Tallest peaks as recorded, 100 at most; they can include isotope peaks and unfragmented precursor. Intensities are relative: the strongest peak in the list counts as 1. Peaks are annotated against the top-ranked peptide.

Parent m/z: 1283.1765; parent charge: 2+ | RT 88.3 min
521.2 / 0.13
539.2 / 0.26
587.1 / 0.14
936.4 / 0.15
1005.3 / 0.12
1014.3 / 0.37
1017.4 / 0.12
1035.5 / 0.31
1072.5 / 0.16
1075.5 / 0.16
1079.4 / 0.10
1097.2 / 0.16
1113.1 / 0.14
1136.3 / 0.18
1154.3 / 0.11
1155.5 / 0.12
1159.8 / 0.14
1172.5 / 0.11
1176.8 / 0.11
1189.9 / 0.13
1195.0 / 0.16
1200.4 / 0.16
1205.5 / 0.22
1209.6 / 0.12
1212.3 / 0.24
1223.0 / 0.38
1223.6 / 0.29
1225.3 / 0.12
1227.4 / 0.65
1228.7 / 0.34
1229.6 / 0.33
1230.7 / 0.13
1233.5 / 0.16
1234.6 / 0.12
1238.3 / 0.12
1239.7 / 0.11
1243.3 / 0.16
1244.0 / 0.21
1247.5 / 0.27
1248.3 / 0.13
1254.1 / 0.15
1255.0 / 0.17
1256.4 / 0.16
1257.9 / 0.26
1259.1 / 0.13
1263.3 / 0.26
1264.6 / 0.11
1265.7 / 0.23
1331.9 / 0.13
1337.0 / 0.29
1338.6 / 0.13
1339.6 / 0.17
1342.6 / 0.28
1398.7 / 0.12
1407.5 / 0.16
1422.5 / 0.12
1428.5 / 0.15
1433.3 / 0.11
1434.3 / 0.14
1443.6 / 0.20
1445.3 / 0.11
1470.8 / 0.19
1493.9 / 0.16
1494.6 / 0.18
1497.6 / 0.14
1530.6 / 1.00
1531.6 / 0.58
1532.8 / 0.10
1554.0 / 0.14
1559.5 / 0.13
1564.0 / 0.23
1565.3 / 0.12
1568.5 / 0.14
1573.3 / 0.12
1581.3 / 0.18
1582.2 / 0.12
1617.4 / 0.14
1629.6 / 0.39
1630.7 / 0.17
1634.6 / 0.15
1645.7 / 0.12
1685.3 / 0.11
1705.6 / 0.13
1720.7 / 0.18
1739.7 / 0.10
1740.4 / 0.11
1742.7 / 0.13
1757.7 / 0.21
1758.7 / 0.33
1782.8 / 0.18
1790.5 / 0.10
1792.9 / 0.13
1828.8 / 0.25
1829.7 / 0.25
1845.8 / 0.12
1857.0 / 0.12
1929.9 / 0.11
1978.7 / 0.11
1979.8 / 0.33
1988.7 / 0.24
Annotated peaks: y11 1227.4 | y12 1342.6 | y13 1443.6 | y14 1530.6 | y15 1629.6 | y16 1757.7 | y17 1828.8 | y18 1929.9 | y19^2 1014.3 | y22^2 1155.5 | b6 539.2 | b10 936.4 | b11 1035.5 | b13 1223.6 | b14 1338.6 | b17 1645.7 | b18 1792.9 | y11-18 1209.6 | b6-18 521.2 | b11-18 1017.4 | b13-18 1205.5 | y14+i 1531.6 | y15+i 1630.7 | y17+i 1829.7
Putative peptide: APSVALPTAQVSTDSGYFSVLLDVK
Reliability: 99%
Calculated mass: 2564.3374 Da; Precursor error: +0.4 ppm; Cleavages seen: 12 of 24; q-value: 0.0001; Neutral mass: 2564.338 Da

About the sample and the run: The protein sample was treated with trypsin for digestion. MS2 fragmentation method: CID. Fragment tolerance: 0.5 m/z.